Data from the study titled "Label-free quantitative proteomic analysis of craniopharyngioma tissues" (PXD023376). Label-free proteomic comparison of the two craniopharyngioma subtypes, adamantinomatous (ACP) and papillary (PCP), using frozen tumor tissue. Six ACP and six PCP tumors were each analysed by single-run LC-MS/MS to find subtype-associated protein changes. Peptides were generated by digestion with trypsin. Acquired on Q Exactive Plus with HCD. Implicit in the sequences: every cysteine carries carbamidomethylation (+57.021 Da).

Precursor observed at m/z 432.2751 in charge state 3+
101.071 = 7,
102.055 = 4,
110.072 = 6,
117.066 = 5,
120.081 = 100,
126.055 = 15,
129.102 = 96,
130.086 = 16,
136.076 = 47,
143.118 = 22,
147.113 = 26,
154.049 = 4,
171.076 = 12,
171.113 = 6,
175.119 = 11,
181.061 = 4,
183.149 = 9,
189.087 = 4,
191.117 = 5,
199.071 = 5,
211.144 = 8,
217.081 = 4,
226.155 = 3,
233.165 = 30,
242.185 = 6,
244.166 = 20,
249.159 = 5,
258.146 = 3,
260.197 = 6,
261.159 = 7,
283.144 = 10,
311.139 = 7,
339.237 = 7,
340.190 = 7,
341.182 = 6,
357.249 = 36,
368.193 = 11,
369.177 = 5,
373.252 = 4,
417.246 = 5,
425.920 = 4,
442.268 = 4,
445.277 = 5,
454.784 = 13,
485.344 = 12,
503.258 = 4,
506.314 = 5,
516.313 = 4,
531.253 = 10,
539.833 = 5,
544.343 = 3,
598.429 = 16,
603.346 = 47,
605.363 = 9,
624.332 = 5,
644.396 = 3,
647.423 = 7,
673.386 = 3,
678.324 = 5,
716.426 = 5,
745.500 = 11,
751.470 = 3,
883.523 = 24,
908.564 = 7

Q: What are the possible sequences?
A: {"LGLKPLEVNAIK": "99%"}

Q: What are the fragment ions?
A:
immonium E 102.055
y1-H2O 129.102
y1-NH3 130.086
a2 143.118
y1 147.113
b2 171.113
y2-H2O 242.185
y2 260.197
y8^2+ 442.268
y4 445.277
y9^2+ 506.314
y5 544.343
y6 673.386
b7 751.470
y8 883.523

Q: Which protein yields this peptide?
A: U4/U6.U5 tri-snRNP-associated protein 1 (SART1, O43290), residues 130 to 141.

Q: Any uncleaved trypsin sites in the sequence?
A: None.